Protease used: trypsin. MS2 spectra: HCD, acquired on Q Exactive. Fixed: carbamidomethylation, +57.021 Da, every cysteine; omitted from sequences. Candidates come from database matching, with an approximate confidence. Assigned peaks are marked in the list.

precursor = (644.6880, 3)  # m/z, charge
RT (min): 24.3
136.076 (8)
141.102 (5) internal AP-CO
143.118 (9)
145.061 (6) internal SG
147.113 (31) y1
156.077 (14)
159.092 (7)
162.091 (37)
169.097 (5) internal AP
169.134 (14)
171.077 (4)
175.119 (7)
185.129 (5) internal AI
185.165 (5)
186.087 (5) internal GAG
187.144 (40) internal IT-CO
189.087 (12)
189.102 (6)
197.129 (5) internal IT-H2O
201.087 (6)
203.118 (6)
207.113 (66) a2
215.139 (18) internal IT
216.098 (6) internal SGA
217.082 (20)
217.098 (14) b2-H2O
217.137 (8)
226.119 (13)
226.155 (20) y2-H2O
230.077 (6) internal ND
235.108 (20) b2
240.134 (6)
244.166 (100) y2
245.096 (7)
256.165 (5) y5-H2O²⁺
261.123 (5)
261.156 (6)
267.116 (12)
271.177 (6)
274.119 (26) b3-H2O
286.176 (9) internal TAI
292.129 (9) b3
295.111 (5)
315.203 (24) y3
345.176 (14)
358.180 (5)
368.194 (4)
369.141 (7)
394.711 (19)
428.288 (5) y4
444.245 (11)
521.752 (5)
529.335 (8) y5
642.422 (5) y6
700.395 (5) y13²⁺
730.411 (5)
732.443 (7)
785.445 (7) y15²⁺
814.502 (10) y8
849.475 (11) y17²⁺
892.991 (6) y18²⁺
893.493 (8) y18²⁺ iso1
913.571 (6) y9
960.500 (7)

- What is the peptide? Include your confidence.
  FSGAGLNDEKVTAITLAPK, secure, 99%